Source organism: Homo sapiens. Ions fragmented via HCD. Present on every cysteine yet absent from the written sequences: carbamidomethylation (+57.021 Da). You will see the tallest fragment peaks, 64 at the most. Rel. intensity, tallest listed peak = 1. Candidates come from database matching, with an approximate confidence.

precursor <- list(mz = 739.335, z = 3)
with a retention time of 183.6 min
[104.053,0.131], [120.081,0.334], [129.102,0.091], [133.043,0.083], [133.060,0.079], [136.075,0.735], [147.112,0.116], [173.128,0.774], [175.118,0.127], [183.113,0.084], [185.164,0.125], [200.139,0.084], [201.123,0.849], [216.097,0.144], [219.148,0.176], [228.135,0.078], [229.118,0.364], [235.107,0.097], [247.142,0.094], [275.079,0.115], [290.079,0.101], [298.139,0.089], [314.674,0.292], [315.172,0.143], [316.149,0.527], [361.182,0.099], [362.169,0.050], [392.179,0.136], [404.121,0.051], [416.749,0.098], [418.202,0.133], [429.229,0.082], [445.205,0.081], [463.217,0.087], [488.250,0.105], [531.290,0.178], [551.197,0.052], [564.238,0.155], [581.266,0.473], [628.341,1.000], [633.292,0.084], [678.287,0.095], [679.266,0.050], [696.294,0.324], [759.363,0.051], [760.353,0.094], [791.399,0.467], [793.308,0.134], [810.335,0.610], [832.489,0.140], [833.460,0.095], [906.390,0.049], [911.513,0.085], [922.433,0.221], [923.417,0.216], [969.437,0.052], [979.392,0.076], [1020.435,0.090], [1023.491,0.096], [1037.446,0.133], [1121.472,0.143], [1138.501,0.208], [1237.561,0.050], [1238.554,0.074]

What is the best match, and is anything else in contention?
SLDLFNCEVTNLNDYGENV
ID confidence: 0.98

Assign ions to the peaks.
{"418.202": "y4", "581.266": "y5", "696.294": "y6", "810.335": "y7", "923.417": "y8", "1037.446": "y9", "1138.501": "y10", "1237.561": "y11", "201.123": "b2", "316.149": "b3", "429.229": "b4", "564.238": "y5-NH3", "679.266": "y6-NH3", "793.308": "y7-NH3", "906.390": "y8-NH3", "1020.435": "y9-NH3", "1121.472": "y10-NH3", "183.113": "b2-H2O", "298.139": "b3-H2O", "173.128": "a2", "200.139": "internal NL-CO", "216.097": "internal TN", "228.135": "internal NL", "229.118": "internal LD", "275.079": "internal NC", "290.079": "internal CE", "404.121": "internal NCE", "120.081": "immonium F", "133.043": "immonium C(cam)", "136.075": "immonium Y", "1238.554": "y11+i"}

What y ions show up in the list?
y4, y5, y6, y7, y8, y9, y10 and y11.

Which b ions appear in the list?
b2, b3 and b4.